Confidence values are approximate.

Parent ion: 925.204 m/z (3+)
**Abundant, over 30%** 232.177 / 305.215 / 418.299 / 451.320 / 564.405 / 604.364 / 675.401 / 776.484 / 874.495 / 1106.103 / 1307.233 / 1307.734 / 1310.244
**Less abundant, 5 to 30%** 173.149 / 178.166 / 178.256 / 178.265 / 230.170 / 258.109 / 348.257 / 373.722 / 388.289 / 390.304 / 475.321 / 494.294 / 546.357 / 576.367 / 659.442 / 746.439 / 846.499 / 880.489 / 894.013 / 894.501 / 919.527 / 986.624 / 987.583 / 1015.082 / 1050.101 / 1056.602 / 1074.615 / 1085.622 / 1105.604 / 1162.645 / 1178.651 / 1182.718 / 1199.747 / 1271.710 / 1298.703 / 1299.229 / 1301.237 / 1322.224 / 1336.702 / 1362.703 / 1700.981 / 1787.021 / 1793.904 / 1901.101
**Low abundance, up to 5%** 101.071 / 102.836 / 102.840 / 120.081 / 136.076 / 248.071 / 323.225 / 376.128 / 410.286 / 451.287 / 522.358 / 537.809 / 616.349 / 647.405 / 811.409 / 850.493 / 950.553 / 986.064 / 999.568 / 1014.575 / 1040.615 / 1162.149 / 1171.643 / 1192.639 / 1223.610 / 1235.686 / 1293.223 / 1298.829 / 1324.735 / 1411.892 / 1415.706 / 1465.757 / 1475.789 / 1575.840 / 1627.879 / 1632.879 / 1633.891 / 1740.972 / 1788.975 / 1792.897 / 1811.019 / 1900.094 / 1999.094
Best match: (tmtpro)-LGEAAQLSC(cam)QIVGRPLPDIK(tmtpro)
Estimated probability: 0.99
Formula: C110[13C]14H211N29[15N]4O35S
Calculated mass: 2772.5817 Da
Intensity explained: 58%
Source protein: Titin (Ttn, A2ASS6)
Residues: 32335-32354
Measured neutral mass: 2772.590 Da
Order not fixed by the main ion series: C9-Q10, G13-R14, P15-L16, P17-D18
Fragment ions: 101.071 = Q immonium | 248.071 = internal-SC(cam) | 258.109 = internal-GEA | 305.215 = cleaved tag | 376.128 = internal-SC(cam)Q | 390.304 = a1 | 418.299 = b1 | 451.320 = y1 | 475.321 = b2 | 564.405 = y2 | 576.367 = a3 | 604.364 = b3 | 647.405 = a4 | 675.401 = b4 | 746.439 = b5 | 776.484 = y4 | 846.499 = a6 | 850.493 = y12++ | 874.495 = b6 | 894.013 = y13++ | 894.501 = b14++ | 919.527 = prec-NH3+++ | 950.553 = y14++ | 986.624 = y6 | 987.583 = b7 | 999.568 = b16++ | 1014.575 = y15++ | 1015.082 = y15++ isotope | 1050.101 = y16++ | 1056.602 = b8-H2O | 1074.615 = b8 | 1085.622 = y17++ | 1105.604 = b18++ | 1106.103 = b18++ isotope | 1162.149 = b19++ | 1162.645 = b19++ isotope | 1178.651 = y19++ | 1182.718 = y8-NH3 | 1199.747 = y8 | 1362.703 = b10 | 1411.892 = y10 | 1475.789 = b11 | 1787.021 = y13 | 1900.094 = y14 | 1901.101 = y14 isotope

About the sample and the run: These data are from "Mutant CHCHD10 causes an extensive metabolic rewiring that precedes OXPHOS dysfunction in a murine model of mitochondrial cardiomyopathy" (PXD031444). Source organism: Mus musculus. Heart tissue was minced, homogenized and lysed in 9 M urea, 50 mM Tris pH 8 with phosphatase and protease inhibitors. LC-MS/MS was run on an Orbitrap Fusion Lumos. Sample conditions: material: heart. Cleavage enzyme: trypsin. The fragmentation method was HCD, and the measurements were made on Orbitrap Fusion Lumos.